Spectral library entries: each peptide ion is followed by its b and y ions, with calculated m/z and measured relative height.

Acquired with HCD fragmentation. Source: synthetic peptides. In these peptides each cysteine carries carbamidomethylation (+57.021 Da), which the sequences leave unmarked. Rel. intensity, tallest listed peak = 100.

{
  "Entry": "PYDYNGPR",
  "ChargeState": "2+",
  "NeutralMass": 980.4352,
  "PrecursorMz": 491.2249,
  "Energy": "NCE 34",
  "productMz": [175.119, 261.123, 272.172, 329.193, 376.150, 443.236, 606.299, 721.326, 884.390],
  "rel_int": [18, 6, 3, 8, 11, 12, 51, 93, 100],
  "ion": ["y1", "b2", "y2", "y3", "b3", "y4", "y5", "y6", "y7"]
}

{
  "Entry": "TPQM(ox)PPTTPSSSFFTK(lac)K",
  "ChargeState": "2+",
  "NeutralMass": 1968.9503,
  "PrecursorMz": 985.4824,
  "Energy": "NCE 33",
  "productMz": [147.113, 199.108, 327.166, 347.229, 448.277, 474.202, 550.785, 571.254, 595.345, 700.359, 742.413, 748.885, 769.355, 822.403, 870.403, 916.477, 934.959, 1100.562, 1201.610, 1302.658, 1399.710, 1496.763, 1643.799],
  "rel_int": [7, 8, 29, 19, 15, 59, 2, 2, 11, 5, 7, 56, 3, 2, 7, 3, 3, 49, 13, 6, 22, 100, 4],
  "ion": ["y1", "b2", "b3", "y2", "y3", "b4", "y9++", "b5", "y4", "y12++", "y5", "y13++", "b7", "y14++", "b8", "y7", "y16++", "y9", "y10", "y11", "y12", "y13", "y14"]
}

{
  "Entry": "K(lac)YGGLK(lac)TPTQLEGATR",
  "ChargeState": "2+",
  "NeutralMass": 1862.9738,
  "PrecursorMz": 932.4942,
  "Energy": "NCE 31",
  "productMz": [175.119, 276.167, 347.204, 364.187, 404.225, 421.208, 438.233, 478.230, 533.268, 537.283, 591.314, 646.352, 774.410, 791.430, 875.458, 892.477, 972.511, 1073.559, 1273.675, 1386.759, 1443.780, 1500.802],
  "rel_int": [66, 2, 3, 18, 16, 28, 2, 11, 27, 11, 25, 18, 3, 6, 21, 6, 100, 58, 55, 6, 6, 53],
  "ion": ["y1", "y2", "y3", "b2", "y4", "b3", "y8++", "b4", "y5", "y10++", "b5", "y6", "y7", "b6", "y8", "b7", "y9", "y10", "y11", "y12", "y13", "y14"]
}